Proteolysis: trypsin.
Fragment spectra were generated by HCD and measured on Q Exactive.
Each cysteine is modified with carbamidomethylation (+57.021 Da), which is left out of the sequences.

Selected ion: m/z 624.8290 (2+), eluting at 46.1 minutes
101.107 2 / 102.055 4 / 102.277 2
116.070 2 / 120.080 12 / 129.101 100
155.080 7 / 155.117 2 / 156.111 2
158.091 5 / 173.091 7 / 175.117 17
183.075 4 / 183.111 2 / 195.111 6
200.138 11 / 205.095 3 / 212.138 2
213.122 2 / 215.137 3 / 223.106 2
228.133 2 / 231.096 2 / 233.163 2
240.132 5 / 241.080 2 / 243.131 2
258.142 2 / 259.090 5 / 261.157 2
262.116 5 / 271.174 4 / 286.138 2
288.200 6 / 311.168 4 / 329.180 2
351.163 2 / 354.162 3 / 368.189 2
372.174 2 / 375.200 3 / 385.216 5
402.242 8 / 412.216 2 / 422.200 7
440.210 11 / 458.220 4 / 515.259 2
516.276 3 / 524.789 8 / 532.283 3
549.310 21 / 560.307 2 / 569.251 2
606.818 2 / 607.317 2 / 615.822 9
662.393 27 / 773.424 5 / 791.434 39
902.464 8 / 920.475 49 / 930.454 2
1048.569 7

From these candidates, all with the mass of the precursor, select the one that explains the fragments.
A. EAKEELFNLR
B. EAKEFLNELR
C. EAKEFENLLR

It is A, EAKEELFNLR. Ion matches (b and y): 12 for A, 9 for B and 9 for C.

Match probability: 99%
Assignments:
101.107	Imm-K
102.055	a1
120.080	Imm-F
158.091	y1-NH3
173.091	a2
175.117	y1
183.075	b2-H2O
200.138	int. AK
215.137	int. EL-CO
228.133	int. NL
231.096	int. EE-CO
233.163	int. LF-CO
240.132	int. KE-H2O
241.080	int. EE-H2O
243.131	int. EL
258.142	int. KE
259.090	int. EE
261.157	int. LF
262.116	int. FN
271.174	y2-NH3
288.200	y2
311.168	b3-H2O
329.180	b3
354.162	int. EEL-H2O
372.174	int. EEL
375.200	int. LFN
385.216	y3-NH3
402.242	y3
440.210	b4-H2O
458.220	b4
516.276	y8-NH3++
524.789	y8++
532.283	y4-NH3
549.310	y4
560.307	y9++
569.251	b5-H2O
615.822	precursor-H2O++
662.393	y5
773.424	y6-H2O
791.434	y6
902.464	y7-H2O
920.475	y7
1048.569	y8